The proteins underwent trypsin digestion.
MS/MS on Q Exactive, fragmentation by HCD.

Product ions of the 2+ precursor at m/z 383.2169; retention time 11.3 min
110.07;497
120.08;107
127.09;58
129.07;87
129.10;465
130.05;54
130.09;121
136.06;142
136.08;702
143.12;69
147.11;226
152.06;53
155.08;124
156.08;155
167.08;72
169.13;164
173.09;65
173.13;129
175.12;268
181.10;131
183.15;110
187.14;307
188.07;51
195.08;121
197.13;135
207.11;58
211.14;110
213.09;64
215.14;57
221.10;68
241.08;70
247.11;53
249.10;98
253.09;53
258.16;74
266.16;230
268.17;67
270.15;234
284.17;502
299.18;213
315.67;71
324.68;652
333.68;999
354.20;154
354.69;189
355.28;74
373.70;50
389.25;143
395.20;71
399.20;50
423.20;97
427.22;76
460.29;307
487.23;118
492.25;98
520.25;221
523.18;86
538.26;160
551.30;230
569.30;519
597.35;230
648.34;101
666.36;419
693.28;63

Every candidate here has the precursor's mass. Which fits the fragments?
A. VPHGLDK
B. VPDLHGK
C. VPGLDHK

C, namely VPGLDHK. The number of matched b and y ions is 5 for A, 5 for B and 7 for C.

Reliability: high
Annotation:
110.07: imm. H
129.10: y1-H2O
130.09: y1-NH3
147.11: y1
169.13: a2
197.13: b2
266.16: y2-H2O
268.17: int. PGL
284.17: y2
324.68: y6-H2O^2
333.68: y6^2
399.20: y3
423.20: int. GLDH
520.25: int. PGLDH
551.30: y5-H2O
569.30: y5
648.34: y6-H2O
666.36: y6